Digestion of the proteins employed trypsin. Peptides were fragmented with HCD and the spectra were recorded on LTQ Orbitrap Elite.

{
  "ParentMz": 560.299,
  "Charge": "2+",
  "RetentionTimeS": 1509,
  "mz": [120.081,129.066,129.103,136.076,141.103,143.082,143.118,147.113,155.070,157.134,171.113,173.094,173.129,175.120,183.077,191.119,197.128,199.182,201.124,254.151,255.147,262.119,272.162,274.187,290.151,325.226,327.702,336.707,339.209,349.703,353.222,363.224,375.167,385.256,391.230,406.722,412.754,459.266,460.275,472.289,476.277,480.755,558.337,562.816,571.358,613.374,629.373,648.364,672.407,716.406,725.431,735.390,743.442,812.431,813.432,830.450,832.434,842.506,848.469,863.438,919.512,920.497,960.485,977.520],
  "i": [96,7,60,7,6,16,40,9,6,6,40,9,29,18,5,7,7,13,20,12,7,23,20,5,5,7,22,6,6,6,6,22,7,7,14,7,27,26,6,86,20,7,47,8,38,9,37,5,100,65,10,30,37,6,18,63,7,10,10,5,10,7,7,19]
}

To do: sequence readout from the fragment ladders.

The precursor is at m/z 560.299, its charge is 2+, and its neutral mass is 1118.583 Da.

Reading from the C-terminal end, the y series starts at water plus a proton (19.018):
y1 175.120: +156.102 = R
y2 274.187: +99.067 = V
y4 459.266: +185.079 = a gap that could be A + N, or G + Q
y5 558.337: +99.071 = V
y6 629.373: +71.036 = A
y7 716.406: +87.033 = S
y8 830.450: +114.044 = N
y9 977.520: +147.070 = F
Delta (MH+ - last y): 142.07 = perhaps A + A

The b series goes from the N-terminus, and its starting value is a proton (1.007):
b2 143.082: +142.075 = perhaps A + A
b3 290.151: +147.069 = F

From these steps alone: <142.075>FNSAV<185.079>VR.

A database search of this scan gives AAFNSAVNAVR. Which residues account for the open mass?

The gap of 142.075 is AA, calculated 142.074.
The gap of 185.079 is NA, calculated 185.080.
The peptide's calculated mass is 1118.583 Da.

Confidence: 99%
Ion assignments:
- 120.081: imm(F)
- 143.082: b2
- 175.120: y1
- 274.187: y2
- 290.151: b3
- 349.703: y7-H2O²⁺
- 406.722: y8-H2O²⁺
- 459.266: y4
- 480.755: y9-NH3²⁺
- 558.337: y5
- 629.373: y6
- 716.406: y7
- 812.431: y8-H2O
- 813.432: y8-NH3
- 830.450: y8
- 960.485: y9-NH3
- 977.520: y9